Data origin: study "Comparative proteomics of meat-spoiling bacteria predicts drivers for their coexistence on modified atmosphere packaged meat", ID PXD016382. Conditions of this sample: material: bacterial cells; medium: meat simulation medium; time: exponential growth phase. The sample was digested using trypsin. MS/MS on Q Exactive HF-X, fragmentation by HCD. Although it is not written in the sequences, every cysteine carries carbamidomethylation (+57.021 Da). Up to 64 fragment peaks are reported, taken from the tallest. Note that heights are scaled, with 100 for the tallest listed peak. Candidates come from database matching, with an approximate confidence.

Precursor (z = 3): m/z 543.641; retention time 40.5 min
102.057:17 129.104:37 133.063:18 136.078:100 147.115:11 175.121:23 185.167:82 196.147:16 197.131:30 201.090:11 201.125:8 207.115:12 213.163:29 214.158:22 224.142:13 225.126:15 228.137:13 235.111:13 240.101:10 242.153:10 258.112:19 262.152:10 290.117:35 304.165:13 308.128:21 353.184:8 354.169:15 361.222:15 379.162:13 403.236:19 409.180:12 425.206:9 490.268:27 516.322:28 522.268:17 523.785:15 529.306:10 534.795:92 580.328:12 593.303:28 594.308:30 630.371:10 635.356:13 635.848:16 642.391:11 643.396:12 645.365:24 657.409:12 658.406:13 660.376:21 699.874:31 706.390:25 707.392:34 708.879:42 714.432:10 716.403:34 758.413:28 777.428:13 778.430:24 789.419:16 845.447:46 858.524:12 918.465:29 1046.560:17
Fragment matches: {"a2": 185.167, "y12++": 708.879, "y12-H2O++": 699.874, "y8": 918.465, "b2": 213.163, "y13++": 758.413, "y4": 490.268, "y1": 175.121, "y6": 660.376, "imm E": 102.057, "y9": 1046.560, "y7": 789.419, "y11-NH3++": 635.848, "y3": 361.222, "y9++": 523.785, "y11-H2O++": 635.356, "y10++": 580.328, "y2": 262.152}
Peptide: IVEQLKEEGIEVSR (prob. 0.99)
Modified residues: none; Chemical formula: C70H121N19O25; Matched intensity: 31%; Cleavages seen: 11 of 13; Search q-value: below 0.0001; Taxon: Carnobacterium divergens; Observed mass: 1627.901 Da; Stretches of unproven order: E3-Q4, G9-I10
Apparently also in the isolation window: GSYALALM(ox)DK (2+), giving y1 147.115, b3 308.128, y3 409.180, y4 522.268, y5 593.303, y6 706.390, y7 777.428